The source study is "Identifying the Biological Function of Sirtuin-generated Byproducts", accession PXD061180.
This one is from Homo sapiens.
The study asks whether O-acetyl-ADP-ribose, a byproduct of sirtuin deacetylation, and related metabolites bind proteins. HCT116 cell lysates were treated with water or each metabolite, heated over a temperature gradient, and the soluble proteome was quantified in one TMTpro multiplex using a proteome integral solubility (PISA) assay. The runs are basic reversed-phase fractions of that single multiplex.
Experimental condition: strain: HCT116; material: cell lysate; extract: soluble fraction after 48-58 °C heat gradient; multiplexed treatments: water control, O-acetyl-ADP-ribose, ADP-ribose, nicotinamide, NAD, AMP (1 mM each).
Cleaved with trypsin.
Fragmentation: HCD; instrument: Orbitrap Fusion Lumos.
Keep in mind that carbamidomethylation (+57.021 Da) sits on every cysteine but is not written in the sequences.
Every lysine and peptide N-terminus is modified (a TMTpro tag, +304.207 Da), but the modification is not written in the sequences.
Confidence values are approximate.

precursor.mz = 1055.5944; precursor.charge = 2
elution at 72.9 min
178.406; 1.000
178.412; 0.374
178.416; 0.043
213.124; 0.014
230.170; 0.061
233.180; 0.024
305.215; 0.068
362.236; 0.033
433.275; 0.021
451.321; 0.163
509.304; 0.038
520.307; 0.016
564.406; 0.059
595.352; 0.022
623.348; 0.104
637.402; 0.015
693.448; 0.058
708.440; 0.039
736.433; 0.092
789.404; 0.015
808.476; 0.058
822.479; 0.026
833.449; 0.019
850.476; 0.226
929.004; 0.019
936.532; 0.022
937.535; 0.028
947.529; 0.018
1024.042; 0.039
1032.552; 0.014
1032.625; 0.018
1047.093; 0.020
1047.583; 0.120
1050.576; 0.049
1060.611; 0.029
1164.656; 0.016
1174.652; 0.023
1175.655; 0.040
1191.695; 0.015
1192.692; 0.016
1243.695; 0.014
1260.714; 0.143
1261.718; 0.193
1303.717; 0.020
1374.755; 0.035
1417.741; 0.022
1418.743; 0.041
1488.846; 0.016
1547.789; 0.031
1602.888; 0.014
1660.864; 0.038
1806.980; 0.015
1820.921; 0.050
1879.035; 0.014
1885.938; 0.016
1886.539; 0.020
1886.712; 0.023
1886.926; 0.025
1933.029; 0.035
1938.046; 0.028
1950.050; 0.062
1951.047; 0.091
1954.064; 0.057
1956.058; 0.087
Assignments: 305.215: tag ion | 362.236: b1 | 451.321: y1 | 509.304: b2 | 564.406: y2 | 595.352: a3 | 623.348: b3 | 693.448: y3 | 708.440: a4 | 736.433: b4 | 808.476: y4 | 822.479: a5 | 833.449: b5-NH3 | 850.476: b5 | 936.532: y5 | 947.529: b6 | 1032.625: a7 | 1050.576: y6 | 1060.611: b7 | 1174.652: b8 | 1243.695: y8-NH3 | 1260.714: y8 | 1261.718: y8 13C | 1374.755: y9 | 1417.741: b10
Putative IDs:
1) GFNLNPLNQDELK - 99%
Mods: only the fixed ones | Molecular formula: C82[13C]14H154N20[15N]4O28 | Calculated mass: 2109.1715 Da | Matched intensity: 38% | Precursor neutral mass: 2109.174 Da | Stretches of unproven order: none